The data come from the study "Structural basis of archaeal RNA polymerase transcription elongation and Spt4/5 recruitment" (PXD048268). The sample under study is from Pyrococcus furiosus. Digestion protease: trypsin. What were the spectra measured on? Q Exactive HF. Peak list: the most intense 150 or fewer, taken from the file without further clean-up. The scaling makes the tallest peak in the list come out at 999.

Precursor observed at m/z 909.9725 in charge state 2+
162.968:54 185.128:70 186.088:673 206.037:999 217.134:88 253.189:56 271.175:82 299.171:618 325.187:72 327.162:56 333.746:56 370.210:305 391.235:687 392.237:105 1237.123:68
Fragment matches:
| m/z | ion |
|---|---|
| 391.235 | y3+ |
| 186.088 | b2+ |
| 299.171 | b3+ |
| 370.210 | b4+ |
| 271.175 | a3+ |
| 185.128 | int LA |
| 392.237 | y3+ isotope |
Candidate: ANLALGDAM(ox)LNAASVPFK
Confidence in the match: weak
Neutral mass: 1817.930 Da